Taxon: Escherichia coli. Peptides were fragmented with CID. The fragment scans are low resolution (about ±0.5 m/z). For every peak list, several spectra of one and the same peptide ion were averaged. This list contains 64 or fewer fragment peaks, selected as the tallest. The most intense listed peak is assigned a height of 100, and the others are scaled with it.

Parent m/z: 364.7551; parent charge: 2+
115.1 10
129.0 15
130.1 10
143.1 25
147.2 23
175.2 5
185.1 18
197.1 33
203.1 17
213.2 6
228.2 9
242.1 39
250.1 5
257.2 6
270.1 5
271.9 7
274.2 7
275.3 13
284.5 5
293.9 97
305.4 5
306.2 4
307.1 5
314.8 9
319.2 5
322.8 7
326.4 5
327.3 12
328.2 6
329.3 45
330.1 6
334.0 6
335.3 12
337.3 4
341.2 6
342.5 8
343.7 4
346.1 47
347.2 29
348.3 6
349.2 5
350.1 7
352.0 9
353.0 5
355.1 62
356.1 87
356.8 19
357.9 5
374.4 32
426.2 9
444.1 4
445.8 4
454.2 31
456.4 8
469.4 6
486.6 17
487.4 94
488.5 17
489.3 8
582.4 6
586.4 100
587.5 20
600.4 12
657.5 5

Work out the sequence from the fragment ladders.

The precursor sits at m/z 364.7551 with charge 2+, so the neutral mass is 727.496 Da.

Take water plus a proton (19.018) as the start and read the y series from the C-terminus:
y1 147.2: +128.2 = K/Q
y2 275.3: +128.1 = K/Q
y3 374.4: +99.1 = V
y4 487.4: +113.0 = L/I
y5 586.4: +99.0 = V
y6 657.5: +71.1 = A
Gap from the last y ion to MH+: 71.0 = A

b-ion series, N-terminus onward, starting at 1.007 (a proton):
b2 143.1: +142.1 = a gap consistent with A + A
b3 242.1: +99.0 = V
b5 454.2: +212.1 = possibly D + P, or L/I + V
b6 582.4: +128.2 = K/Q
From the last b ion to the whole peptide (MH+, less water): 128.1 = K/Q

Result: AAVLVKK, 727.496 Da (calculated). These steps cannot tell L from I or K from Q.

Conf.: 0.99
Peaks accounted for:
ion	m/z
y1	147.2
y2	275.3
y3	374.4
y4	487.4
y5	586.4
y5(2+)	293.9
y6	657.5
y6(2+)	329.3
b2	143.1
b3	242.1
b5	454.2
b6	582.4
y2-H2O	257.2
b4-H2O	337.3
a2	115.1
a4	327.3
prec-H2O(2+)	356.1
y4+i	488.5
y5+i	587.5